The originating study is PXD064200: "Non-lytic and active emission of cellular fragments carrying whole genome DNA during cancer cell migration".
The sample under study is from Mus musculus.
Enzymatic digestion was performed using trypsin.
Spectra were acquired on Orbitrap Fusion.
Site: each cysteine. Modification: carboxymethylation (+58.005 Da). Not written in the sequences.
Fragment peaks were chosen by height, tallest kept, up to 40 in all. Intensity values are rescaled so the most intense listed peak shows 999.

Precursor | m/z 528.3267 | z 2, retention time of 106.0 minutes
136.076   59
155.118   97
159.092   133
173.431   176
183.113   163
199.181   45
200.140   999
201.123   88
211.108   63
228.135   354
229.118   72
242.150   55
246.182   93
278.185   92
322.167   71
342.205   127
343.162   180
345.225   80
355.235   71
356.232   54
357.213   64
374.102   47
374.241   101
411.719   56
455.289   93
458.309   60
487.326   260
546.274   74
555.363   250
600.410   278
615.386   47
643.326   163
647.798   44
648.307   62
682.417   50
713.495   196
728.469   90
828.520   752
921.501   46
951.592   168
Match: NLDIILQVK (prob. 99%)
Molecular formula: C48H86N12O14
Calculated mass: 1054.6386 Da
Precursor mass error: +0.2 ppm
Explained intensity: 66%
Bonds covered: 6 of 8
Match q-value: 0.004
Measured neutral mass: 1054.639 Da
Residues the ladder does not order: N1-L2, V8-K9
Ions assigned:
136.076   59 (n/a)
155.118   97 (n/a)
159.092   133 (n/a)
173.431   176 (n/a)
183.113   163 (n/a)
199.181   45 (n/a)
200.140   999 (a2)
201.123   88 (internal-LD-CO)
211.108   63 (b2-NH3)
228.135   354 (b2)
229.118   72 (internal-LD)
242.150   55 (internal-LQ)
246.182   93 (y2)
278.185   92 (n/a)
322.167   71 (n/a)
342.205   127 (internal-LDI)
343.162   180 (b3)
345.225   80 (n/a)
355.235   71 (internal-ILQ)
356.232   54 (y3-H2O)
357.213   64 (y3-NH3)
374.102   47 (n/a)
374.241   101 (y3)
411.719   56 (n/a)
455.289   93 (internal-LDII)
458.309   60 (n/a)
487.326   260 (y4)
546.274   74 (n/a)
555.363   250 (n/a)
600.410   278 (y5)
615.386   47 (n/a)
643.326   163 (n/a)
647.798   44 (n/a)
648.307   62 (n/a)
682.417   50 (b6)
713.495   196 (y6)
728.469   90 (n/a)
828.520   752 (y7)
921.501   46 (n/a)
951.592   168 (n/a)